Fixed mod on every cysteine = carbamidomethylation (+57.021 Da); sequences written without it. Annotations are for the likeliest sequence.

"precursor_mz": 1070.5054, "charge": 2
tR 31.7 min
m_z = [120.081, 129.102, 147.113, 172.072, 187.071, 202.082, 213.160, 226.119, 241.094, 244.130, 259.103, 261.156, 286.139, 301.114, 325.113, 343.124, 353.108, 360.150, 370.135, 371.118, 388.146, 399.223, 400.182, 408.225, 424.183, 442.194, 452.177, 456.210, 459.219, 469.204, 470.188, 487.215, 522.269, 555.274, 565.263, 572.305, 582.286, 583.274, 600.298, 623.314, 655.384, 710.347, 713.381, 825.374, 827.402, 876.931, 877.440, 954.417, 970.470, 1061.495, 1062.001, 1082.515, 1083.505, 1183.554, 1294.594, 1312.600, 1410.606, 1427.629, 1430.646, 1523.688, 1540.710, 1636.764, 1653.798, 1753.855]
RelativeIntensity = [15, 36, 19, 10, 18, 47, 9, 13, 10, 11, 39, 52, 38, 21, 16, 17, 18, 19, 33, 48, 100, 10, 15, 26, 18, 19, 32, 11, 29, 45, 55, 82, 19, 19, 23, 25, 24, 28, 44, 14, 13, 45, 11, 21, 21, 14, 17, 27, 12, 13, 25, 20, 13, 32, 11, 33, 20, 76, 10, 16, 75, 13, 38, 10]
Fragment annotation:
* 147.113 = y1
* 261.156 = y2
* 408.225 = y3
* 522.269 = y4
* 623.314 = y5
* 710.347 = y6
* 825.374 = y7
* 954.417 = y8
* 1082.515 = y9
* 1183.554 = y10
* 1312.600 = y11
* 1427.629 = y12
* 1540.710 = y13
* 1653.798 = y14
* 827.402 = y14++
* 876.931 = y15++
* 202.082 = b2
* 259.103 = b3
* 388.146 = b4
* 487.215 = b5
* 600.298 = b6
* 713.381 = b7
* 129.102 = y1-H2O
* 244.130 = y2-NH3
* 1294.594 = y11-H2O
* 1410.606 = y12-NH3
* 1523.688 = y13-NH3
* 1636.764 = y14-NH3
* 241.094 = b3-H2O
* 370.135 = b4-H2O
* 371.118 = b4-NH3
* 469.204 = b5-H2O
* 470.188 = b5-NH3
* 582.286 = b6-H2O
* 583.274 = b6-NH3
* 360.150 = a4
* 459.219 = a5
* 572.305 = a6
* 1061.495 = parent-H2O++
* 1062.001 = parent-NH3++
* 172.072 = int NG
* 187.071 = int GE
* 213.160 = int VI
* 286.139 = int GEV
* 301.114 = int NGE
* 399.223 = int GEVI
* 400.182 = int NGEV
* 120.081 = immonium F
* 877.440 = y15++ isotope
Best hit: SNGEVIIDETKEDSTNFNK, probability 99%
Mods: none
Precursor mass error: -0.2 ppm
Explained intensity: 86%
Cleavages seen: 17 of 18
Precursor neutral mass: 2138.996 Da

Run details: The biological material was derived from Nicotiana benthamiana. Sample details: material: leaf GFP affinity capture eluate; extract: GFP-Trap pull-down, in-gel trypsin digest. Enzyme: trypsin. Spectrometer: Q Exactive.